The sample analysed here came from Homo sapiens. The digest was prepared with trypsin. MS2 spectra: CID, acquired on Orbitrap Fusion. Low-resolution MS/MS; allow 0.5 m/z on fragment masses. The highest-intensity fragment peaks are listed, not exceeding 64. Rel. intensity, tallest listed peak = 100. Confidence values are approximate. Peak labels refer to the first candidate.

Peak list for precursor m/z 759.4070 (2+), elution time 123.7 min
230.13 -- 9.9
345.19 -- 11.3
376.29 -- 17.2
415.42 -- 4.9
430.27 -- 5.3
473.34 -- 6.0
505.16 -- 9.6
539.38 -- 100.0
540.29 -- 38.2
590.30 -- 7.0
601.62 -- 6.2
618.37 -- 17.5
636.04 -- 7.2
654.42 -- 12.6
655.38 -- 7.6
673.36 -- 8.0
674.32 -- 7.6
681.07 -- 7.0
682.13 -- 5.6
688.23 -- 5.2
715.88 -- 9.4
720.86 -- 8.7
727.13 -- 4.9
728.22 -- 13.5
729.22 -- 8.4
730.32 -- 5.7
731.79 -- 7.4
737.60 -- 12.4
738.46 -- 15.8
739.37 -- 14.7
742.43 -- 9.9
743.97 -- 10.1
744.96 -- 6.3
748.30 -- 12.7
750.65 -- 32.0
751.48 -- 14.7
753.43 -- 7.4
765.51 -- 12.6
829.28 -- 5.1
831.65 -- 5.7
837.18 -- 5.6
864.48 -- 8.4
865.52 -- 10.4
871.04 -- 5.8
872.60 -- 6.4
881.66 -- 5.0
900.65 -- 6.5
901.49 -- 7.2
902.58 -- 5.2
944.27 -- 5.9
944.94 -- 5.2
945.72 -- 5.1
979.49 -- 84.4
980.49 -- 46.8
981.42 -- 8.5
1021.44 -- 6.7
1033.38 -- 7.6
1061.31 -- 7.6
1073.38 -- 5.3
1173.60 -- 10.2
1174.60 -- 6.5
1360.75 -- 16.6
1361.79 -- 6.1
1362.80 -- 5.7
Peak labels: y1 at 376.29 | y2 at 539.38 | y3 at 654.42 | y4 at 753.43 | y5 at 900.65 | y7 at 1173.60 | b1 at 345.19 | b2 at 505.16 | b3 at 618.37 | b4 at 765.51 | b5 at 864.48 | b6 at 979.49 | a3 at 590.30 | precursor-H2O++ at 750.65 | y2 isotope at 540.29 | b6 isotope at 980.49 | y7 isotope at 1174.60
Matches: {"(tmt)-DC(cam)LFVDYK(tmt)": 0.99}
Mods: a TMT 6/10/11-plex tag on the N-terminus, carbamidomethylation on C2 and a TMT 6/10/11-plex tag on K8; Chemical formula: C64[13C]8H110N12[15N]2O19S; Explained intensity: 54%; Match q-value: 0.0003; Protein match: Disks large homolog 5 (DLG5, Q8TDM6); Protein positions: 1785-1792; Organism: Homo sapiens; Observed mass: 1516.799 Da; Stretches of unproven order: none